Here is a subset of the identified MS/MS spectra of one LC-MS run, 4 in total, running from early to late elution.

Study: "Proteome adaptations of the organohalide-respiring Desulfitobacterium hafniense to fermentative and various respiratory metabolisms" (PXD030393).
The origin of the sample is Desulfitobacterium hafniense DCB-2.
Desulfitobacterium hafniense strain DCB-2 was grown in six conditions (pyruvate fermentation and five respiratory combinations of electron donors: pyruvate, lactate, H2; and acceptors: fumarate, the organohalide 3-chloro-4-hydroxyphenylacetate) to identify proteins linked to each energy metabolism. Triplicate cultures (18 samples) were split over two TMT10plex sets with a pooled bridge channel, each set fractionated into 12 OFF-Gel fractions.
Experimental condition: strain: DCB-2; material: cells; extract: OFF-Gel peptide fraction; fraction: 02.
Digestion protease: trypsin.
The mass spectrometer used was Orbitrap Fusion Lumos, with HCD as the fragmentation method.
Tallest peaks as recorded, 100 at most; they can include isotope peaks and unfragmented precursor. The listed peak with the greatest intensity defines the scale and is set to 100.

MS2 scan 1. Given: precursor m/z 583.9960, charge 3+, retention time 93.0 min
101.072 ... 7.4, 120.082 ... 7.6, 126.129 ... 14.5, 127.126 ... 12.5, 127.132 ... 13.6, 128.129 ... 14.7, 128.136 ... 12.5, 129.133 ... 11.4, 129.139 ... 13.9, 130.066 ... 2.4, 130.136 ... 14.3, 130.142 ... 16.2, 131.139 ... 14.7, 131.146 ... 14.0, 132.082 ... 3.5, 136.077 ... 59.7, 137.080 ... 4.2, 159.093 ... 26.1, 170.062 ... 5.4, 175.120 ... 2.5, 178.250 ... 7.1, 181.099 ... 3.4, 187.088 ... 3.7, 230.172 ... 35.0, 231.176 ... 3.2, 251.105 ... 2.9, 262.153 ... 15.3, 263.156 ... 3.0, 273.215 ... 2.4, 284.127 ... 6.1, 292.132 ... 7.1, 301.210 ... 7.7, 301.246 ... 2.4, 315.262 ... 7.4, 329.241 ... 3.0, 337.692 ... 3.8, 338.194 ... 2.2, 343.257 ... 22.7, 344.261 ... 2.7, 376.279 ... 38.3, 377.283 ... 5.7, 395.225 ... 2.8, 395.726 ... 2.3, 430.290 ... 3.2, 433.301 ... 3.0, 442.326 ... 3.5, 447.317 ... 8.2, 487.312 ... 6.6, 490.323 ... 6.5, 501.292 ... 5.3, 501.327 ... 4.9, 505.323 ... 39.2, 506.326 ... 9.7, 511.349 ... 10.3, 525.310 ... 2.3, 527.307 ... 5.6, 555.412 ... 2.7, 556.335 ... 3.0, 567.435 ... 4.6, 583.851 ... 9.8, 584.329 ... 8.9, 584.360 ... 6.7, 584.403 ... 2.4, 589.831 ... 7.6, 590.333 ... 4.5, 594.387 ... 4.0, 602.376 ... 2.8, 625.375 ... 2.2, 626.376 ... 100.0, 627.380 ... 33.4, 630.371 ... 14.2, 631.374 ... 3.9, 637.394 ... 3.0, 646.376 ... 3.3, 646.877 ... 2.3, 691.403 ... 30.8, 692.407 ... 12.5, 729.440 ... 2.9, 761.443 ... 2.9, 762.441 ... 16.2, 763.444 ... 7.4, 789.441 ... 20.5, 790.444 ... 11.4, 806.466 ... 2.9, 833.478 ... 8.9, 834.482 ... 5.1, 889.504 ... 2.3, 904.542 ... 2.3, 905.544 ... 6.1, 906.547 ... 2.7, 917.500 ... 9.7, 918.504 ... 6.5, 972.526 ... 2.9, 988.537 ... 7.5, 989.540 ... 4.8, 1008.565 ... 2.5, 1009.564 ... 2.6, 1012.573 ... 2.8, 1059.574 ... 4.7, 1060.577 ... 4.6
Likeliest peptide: [TMT6plex]-LPADYQAAWEK[TMT6plex] - very strong, 99%
Molecular formula: C76[13C]8H126N16[15N]2O22
Intensity explained: 76%
Protein's organism: Desulfitobacterium hafniense
Measured neutral mass: 1748.966 Da
Order taken from the database: P2-A3
Marked peaks: 101.072 [imm. Q] | 126.129 [reporter] | 127.126 [reporter] | 127.132 [reporter] | 128.129 [reporter] | 128.136 [reporter] | 129.133 [reporter] | 129.139 [reporter] | 130.136 [reporter] | 130.142 [reporter] | 131.139 [reporter] | 131.146 [reporter] | 136.077 [imm. Y] | 137.080 [imm. Y isotope] | 159.093 [imm. W] | 230.172 [whole tag] | 231.176 [whole tag isotope] | 284.127 [internal PAD] | 292.132 [internal YQ] | 315.262 [a1] | 337.692 [y3-NH3++] | 338.194 [y3-NH3++ isotope] | 343.257 [b1] | 344.261 [b1 isotope] | 376.279 [y1] | 377.283 [y1 isotope] | 487.312 [y2-H2O] | 505.323 [y2] | 506.326 [y2 isotope] | 511.349 [b3] | 626.376 [b4] | 627.380 [b4 isotope] | 691.403 [y3] | 692.407 [y3 isotope] | 761.443 [a5] | 762.441 [y4] | 763.444 [y4 isotope] | 789.441 [b5] | 790.444 [b5 isotope] | 833.478 [y5] | 834.482 [y5 isotope] | 889.504 [a6] | 917.500 [b6] | 918.504 [b6 isotope] | 988.537 [b7] | 989.540 [b7 isotope] | 1059.574 [b8] | 1060.577 [b8 isotope]

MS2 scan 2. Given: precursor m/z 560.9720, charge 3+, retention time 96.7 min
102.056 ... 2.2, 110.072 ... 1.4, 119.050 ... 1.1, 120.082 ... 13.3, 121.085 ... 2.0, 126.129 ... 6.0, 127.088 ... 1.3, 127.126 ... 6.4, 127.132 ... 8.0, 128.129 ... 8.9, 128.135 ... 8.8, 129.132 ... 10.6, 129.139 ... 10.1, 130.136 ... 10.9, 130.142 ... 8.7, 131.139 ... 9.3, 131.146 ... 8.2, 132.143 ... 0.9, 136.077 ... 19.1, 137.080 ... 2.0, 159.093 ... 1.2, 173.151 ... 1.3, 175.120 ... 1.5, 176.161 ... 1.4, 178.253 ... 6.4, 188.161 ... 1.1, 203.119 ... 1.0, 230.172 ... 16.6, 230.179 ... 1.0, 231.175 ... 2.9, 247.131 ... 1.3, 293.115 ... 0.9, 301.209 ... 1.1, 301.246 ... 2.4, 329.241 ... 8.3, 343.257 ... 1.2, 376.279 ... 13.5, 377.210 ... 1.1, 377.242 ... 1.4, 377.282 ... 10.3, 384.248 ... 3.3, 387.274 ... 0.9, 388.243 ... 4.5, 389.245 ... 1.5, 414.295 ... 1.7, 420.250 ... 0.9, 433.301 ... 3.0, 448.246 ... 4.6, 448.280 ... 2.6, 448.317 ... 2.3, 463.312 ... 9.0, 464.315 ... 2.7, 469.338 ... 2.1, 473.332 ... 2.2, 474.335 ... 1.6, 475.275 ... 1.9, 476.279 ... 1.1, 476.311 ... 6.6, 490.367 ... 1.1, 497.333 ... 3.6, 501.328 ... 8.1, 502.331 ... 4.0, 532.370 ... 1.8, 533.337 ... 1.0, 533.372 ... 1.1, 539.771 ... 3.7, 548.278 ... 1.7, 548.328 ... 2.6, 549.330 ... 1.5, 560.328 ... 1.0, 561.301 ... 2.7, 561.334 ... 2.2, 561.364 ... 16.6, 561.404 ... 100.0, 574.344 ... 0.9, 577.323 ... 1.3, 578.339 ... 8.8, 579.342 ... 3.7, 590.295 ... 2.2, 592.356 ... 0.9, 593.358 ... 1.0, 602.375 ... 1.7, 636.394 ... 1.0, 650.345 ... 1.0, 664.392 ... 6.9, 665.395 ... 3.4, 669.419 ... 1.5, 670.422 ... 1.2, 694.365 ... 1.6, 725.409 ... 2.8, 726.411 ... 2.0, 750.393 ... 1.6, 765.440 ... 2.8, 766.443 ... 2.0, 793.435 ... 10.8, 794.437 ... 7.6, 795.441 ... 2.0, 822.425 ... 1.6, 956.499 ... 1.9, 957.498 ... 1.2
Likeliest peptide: [TMT6plex]-GTIYEYFDSK[TMT6plex] - very strong, 99%
Molecular formula: C73[13C]8H119N13[15N]2O23
Intensity explained: 53%
Protein's organism: Desulfitobacterium hafniense
Measured neutral mass: 1679.894 Da
Order taken from the database: G1-T2
Marked peaks: 102.056 [imm. E] | 120.082 [imm. F] | 121.085 [imm. F isotope] | 126.129 [reporter] | 127.126 [reporter] | 127.132 [reporter] | 128.129 [reporter] | 128.135 [reporter] | 129.132 [reporter] | 129.139 [reporter] | 130.136 [reporter] | 130.142 [reporter] | 131.139 [reporter] | 131.146 [reporter] | 132.143 [reporter isotope] | 136.077 [imm. Y] | 137.080 [imm. Y isotope] | 230.172 [whole tag] | 231.175 [whole tag isotope] | 293.115 [internal YE] | 376.279 [y1] | 388.243 [b2] | 389.245 [b2 isotope] | 463.312 [y2] | 464.315 [y2 isotope] | 473.332 [a3] | 501.328 [b3] | 502.331 [b3 isotope] | 560.328 [y3-H2O] | 578.339 [y3] | 579.342 [y3 isotope] | 636.394 [a4] | 664.392 [b4] | 665.395 [b4 isotope] | 725.409 [y4] | 726.411 [y4 isotope] | 765.440 [a5] | 766.443 [a5 isotope] | 793.435 [b5] | 794.437 [b5 isotope] | 795.441 [b5 2nd isotope] | 956.499 [b6] | 957.498 [b6 isotope]

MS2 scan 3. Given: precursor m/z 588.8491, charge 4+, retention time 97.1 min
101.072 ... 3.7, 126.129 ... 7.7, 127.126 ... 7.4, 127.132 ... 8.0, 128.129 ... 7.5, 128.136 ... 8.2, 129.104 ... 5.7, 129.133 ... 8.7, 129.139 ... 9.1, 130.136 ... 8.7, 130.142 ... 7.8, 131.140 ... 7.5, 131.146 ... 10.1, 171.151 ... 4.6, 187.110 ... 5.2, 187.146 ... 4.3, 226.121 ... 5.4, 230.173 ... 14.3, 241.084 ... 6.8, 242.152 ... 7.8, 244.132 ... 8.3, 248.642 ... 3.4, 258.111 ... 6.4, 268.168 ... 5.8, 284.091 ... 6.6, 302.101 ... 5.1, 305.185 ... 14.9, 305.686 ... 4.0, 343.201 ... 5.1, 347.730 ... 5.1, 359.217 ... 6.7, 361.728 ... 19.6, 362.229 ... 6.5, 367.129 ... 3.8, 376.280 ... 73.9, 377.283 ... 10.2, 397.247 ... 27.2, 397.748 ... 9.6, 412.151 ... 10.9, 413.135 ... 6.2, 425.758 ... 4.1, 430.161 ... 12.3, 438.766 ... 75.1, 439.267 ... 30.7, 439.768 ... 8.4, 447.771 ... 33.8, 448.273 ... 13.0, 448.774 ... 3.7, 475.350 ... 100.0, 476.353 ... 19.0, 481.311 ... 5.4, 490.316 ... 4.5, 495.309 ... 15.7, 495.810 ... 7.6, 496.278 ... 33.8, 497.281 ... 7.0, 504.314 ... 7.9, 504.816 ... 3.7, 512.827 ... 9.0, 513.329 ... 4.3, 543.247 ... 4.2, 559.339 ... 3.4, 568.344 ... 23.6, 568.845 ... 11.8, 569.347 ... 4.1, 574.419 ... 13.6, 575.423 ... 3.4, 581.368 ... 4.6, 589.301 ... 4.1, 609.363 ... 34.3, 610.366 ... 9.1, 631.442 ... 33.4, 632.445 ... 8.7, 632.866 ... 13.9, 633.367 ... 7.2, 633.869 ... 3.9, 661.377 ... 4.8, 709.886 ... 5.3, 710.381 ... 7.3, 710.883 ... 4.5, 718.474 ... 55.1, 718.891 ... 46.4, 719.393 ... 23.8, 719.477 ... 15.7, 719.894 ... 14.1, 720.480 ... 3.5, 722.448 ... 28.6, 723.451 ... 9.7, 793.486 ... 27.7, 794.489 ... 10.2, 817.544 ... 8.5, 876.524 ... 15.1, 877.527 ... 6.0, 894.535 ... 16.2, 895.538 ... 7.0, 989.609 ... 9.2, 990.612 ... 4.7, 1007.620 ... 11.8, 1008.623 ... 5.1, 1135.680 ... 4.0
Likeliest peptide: [TMT6plex]-EHLLATLQEGDVVSGVVK[TMT6plex] - very strong, 99%
Molecular formula: C99[13C]8H180N24[15N]2O32
Intensity explained: 93%
Protein's organism: Desulfitobacterium hafniense
Measured neutral mass: 2351.367 Da
Order taken from the database: none
Marked peaks: 101.072 [imm. Q] | 126.129 [reporter] | 127.126 [reporter] | 127.132 [reporter] | 128.129 [reporter] | 128.136 [reporter] | 129.133 [reporter] | 129.139 [reporter] | 130.136 [reporter] | 130.142 [reporter] | 131.140 [reporter] | 131.146 [reporter] | 187.110 [internal VS] | 226.121 [internal VSG-H2O] | 230.173 [whole tag] | 242.152 [internal LQ] | 244.132 [internal VSG] | 248.642 [b2++] | 258.111 [internal QE] | 284.091 [internal EGD-H2O] | 302.101 [internal EGD] | 305.185 [b3++] | 305.686 [b3++ isotope] | 343.201 [internal TLQ] | 359.217 [b1] | 361.728 [b4++] | 362.229 [b4++ isotope] | 376.280 [y1] | 377.283 [y1 isotope] | 397.247 [b5++] | 397.748 [b5++ isotope] | 430.161 [internal QEGD] | 438.766 [b6-H2O++] | 439.267 [b6-H2O++ isotope] | 439.768 [b6-H2O++ 2nd isotope] | 447.771 [b6++] | 448.273 [b6++ isotope] | 448.774 [b6++ 2nd isotope] | 475.350 [y2] | 476.353 [y2 isotope] | 495.309 [b7-H2O++] | 495.810 [b7-H2O++ isotope] | 496.278 [b2] | 497.281 [b2 isotope] | 504.314 [b7++] | 504.816 [b7++ isotope] | 559.339 [b8-H2O++] | 568.344 [b8++] | 568.845 [b8++ isotope] | 569.347 [b8++ 2nd isotope] | 574.419 [y3] | 575.423 [y3 isotope] | 581.368 [a3] | 609.363 [b3] | 610.366 [b3 isotope] | 631.442 [y4] | 632.445 [y4 isotope] | 632.866 [b9++] | 633.367 [b9++ isotope] | 633.869 [b9++ 2nd isotope] | 661.377 [b10++] | 709.886 [b11-H2O++] | 710.381 [b11-NH3++] | 710.883 [b11-NH3++ isotope] | 718.474 [y5] | 718.891 [b11++] | 719.393 [b11++ isotope] | 719.477 [y5 isotope] | 719.894 [b11++ 2nd isotope] | 720.480 [y5 2nd isotope] | 722.448 [b4] | 723.451 [b4 isotope] | 793.486 [b5] | 794.489 [b5 isotope] | 817.544 [y6] | 876.524 [b6-H2O] | 877.527 [b6-H2O isotope] | 894.535 [b6] | 895.538 [b6 isotope] | 989.609 [b7-H2O] | 990.612 [b7-H2O isotope] | 1007.620 [b7] | 1008.623 [b7 isotope] | 1135.680 [b8]

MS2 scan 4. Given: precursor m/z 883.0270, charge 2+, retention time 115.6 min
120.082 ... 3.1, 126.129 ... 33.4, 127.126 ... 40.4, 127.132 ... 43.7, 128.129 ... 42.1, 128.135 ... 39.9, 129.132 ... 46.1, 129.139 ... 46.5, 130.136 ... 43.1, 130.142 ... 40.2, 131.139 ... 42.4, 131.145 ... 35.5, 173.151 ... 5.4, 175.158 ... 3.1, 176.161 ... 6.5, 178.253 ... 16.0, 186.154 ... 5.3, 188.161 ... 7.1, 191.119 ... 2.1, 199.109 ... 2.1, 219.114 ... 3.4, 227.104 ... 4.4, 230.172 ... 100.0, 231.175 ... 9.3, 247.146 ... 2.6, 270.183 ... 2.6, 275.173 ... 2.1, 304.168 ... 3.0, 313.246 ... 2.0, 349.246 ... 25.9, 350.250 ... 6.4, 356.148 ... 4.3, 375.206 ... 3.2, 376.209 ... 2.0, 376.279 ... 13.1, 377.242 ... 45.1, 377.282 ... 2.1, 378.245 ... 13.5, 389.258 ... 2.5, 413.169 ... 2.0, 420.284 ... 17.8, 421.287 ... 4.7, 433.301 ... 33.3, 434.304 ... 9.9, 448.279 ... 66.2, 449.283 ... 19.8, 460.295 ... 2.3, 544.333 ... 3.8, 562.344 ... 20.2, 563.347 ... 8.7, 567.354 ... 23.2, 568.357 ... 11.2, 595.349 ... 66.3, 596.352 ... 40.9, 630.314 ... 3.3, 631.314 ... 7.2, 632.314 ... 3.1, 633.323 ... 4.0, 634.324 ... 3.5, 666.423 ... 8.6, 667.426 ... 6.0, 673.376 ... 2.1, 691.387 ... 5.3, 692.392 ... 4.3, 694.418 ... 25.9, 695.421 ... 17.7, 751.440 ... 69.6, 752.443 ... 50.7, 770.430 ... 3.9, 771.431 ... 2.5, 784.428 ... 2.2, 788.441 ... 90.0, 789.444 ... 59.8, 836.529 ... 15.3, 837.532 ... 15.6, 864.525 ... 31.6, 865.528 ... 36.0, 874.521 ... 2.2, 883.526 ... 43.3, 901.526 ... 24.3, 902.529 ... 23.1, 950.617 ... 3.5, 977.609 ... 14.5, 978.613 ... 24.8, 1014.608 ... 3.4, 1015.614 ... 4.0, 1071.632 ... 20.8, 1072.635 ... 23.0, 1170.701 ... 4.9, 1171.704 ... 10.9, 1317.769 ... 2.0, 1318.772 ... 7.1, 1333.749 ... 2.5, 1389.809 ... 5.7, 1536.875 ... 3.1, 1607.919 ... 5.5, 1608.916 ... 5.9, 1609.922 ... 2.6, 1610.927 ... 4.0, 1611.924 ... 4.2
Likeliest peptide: [TMT6plex]-FAFVGILPEEGK[TMT6plex] - very strong, 99%
Molecular formula: C79[13C]8H135N15[15N]2O21
Intensity explained: 87%
Protein's organism: Desulfitobacterium hafniense
Measured neutral mass: 1764.039 Da
Order taken from the database: none
Marked peaks: 120.082 [imm. F] | 126.129 [reporter] | 127.126 [reporter] | 127.132 [reporter] | 128.129 [reporter] | 128.135 [reporter] | 129.132 [reporter] | 129.139 [reporter] | 130.136 [reporter] | 130.142 [reporter] | 131.139 [reporter] | 131.145 [reporter] | 191.119 [internal AF-CO] | 199.109 [internal PE-CO] | 219.114 [internal AF] | 227.104 [internal PE] | 230.172 [whole tag] | 231.175 [whole tag isotope] | 247.146 [internal FV] | 270.183 [internal VGI] | 304.168 [internal FVG] | 349.246 [a1] | 350.250 [a1 isotope] | 356.148 [internal PEE] | 375.206 [internal AFVG] | 376.279 [y1] | 377.242 [b1] | 377.282 [y1 isotope] | 378.245 [b1 isotope] | 413.169 [internal PEEG] | 420.284 [a2] | 421.287 [a2 isotope] | 433.301 [y2] | 434.304 [y2 isotope] | 448.279 [b2] | 449.283 [b2 isotope] | 544.333 [y3-H2O] | 562.344 [y3] | 563.347 [y3 isotope] | 567.354 [a3] | 568.357 [a3 isotope] | 595.349 [b3] | 596.352 [b3 isotope] | 666.423 [a4] | 667.426 [a4 isotope] | 673.376 [y4-H2O] | 691.387 [y4] | 692.392 [y4 isotope] | 694.418 [b4] | 695.421 [b4 isotope] | 751.440 [b5] | 752.443 [b5 isotope] | 770.430 [y5-H2O] | 771.431 [y5-H2O isotope] | 788.441 [y5] | 789.444 [y5 isotope] | 836.529 [a6] | 837.532 [a6 isotope] | 864.525 [b6] | 874.521 [prec-NH3++] | 901.526 [y6] | 902.529 [y6 isotope] | 977.609 [b7] | 1014.608 [y7] | 1015.614 [y7 isotope] | 1071.632 [y8] | 1072.635 [y8 isotope] | 1170.701 [y9] | 1317.769 [y10]